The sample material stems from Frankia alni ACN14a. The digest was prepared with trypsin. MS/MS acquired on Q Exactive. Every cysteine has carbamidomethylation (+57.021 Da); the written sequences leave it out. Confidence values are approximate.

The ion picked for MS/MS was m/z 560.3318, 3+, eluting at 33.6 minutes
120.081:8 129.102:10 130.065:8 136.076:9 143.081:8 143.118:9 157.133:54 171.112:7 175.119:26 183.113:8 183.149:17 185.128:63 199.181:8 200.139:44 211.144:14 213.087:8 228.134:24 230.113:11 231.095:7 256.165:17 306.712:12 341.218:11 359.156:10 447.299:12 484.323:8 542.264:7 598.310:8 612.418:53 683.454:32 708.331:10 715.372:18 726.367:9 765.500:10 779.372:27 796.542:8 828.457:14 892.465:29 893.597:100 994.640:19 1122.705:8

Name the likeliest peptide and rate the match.
IAAATEQTPIAPIVRK, 99%

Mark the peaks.
893.597: y8
185.128: b2
157.133: a2
612.418: y5
683.454: y6
994.640: y9
183.149: int(PI-CO)
256.165: b3
211.144: int(PI)
447.299: y8²⁺
306.712: y5²⁺
230.113: int(QT)
129.102: y1-H2O
359.156: int(TEQ)
143.081: int(AA)
1122.705: y10
796.542: y7

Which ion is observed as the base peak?
m/z 893.597 is due to y8, that is, the last 8 residues (PIAPIVRK), charge 1+.

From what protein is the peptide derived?
Golgi phosphoprotein 3 (GPP34) (FRAAL4814, Q0RGD3), residues 181 to 196.

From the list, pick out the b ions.
b2 and b3.